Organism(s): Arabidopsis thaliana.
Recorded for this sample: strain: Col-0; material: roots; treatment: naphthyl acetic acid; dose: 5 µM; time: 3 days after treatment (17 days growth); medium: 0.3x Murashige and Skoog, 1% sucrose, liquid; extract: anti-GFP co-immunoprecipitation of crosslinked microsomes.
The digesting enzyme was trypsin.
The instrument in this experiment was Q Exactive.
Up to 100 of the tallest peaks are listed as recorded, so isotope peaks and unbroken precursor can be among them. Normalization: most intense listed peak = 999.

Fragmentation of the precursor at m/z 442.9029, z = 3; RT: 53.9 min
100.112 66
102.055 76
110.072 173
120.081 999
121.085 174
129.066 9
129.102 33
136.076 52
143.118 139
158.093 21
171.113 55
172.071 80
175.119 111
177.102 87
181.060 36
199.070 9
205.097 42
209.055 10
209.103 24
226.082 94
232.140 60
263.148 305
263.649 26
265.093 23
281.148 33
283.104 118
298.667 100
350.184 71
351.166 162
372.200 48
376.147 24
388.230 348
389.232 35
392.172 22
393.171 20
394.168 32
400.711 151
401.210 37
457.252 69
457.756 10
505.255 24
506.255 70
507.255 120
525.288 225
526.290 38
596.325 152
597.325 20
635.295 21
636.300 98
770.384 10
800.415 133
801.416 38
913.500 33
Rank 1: ENGILGFAHGVGR (0.99)
Modified residues: none; Calculated mass: 1325.6840 Da; Bonds covered: 8 of 12; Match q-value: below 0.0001; Order not fixed by the main ion series: E1-I4, G10-V11
Fragment annotation: imm F = 120.081; y4 = 388.230; y5^2 = 263.148; y5 = 525.288; imm F+i = 121.085; imm H = 110.072; y6 = 596.325; y8^2 = 400.711; internal-GI-CO = 143.118; y8 = 800.415; b3-H2O = 283.104; y1 = 175.119; y6^2 = 298.667; b2-H2O = 226.082; internal-GF-CO = 177.102; internal-NG = 172.071; a1 = 102.055; y9^2 = 457.252; y2 = 232.140; internal-GI = 171.113; y7^2 = 372.200; internal-GF = 205.097; y5+i = 526.290; y8+i = 801.416; y8^2+i = 401.210; y4+i = 389.232; y9 = 913.500; y5^2+i = 263.649; internal-AH = 209.103; y1-NH3 = 158.093; y6+i = 597.325; y9^2+i = 457.756